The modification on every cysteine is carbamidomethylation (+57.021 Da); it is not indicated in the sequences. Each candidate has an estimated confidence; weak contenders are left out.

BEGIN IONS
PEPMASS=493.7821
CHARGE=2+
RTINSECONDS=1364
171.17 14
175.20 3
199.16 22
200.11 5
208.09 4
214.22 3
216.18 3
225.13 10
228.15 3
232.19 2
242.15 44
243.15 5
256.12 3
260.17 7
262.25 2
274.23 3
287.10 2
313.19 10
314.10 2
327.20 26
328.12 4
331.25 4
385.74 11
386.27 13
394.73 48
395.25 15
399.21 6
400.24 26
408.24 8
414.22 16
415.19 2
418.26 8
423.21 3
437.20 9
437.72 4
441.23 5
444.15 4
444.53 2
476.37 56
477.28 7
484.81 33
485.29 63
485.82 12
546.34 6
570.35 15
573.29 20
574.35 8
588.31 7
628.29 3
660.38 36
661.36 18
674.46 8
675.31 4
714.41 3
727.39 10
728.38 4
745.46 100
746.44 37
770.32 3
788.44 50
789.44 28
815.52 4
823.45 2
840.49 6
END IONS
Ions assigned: 260.17: y2 | 331.25: y3 | 418.26: y4 | 546.34: y5 | 674.46: y6 | 745.46: y7 | 437.20: y8 2+ | 242.15: b2 | 313.19: b3 | 441.23: b4 | 727.39: b7 | 840.49: b8 | 400.24: y4-H2O | 225.13: b2-NH3 | 423.21: b4-H2O | 823.45: b8-NH3 | 214.22: a2 | 484.81: precursor-H2O 2+ | 675.31: y6 M+1 | 746.44: y7 M+1
Plausible peptides:
#1 LQAQQSALK (0.99)
Calculated mass: 985.5556 Da | Precursor mass error: -6.1 ppm | Cleavages seen: 8 of 8 | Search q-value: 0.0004 | Source protein: Nodulin-like domain-containing protein (AB1Y20_003919, A0AB34J614) | Position in protein: 68-76 | Taxon: Prymnesium parvum | Stretches of unproven order: none

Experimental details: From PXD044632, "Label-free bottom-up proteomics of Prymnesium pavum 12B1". The analysed material came from Prymnesium parvum. Sample details: strain: 12B1; material: lyophilized cell pellet; extract: tryptic peptides (urea/SDS lysate). Digested with trypsin. Instrument: Orbitrap Fusion; fragmentation: CID. Low-resolution MS/MS; allow 0.5 m/z on fragment masses.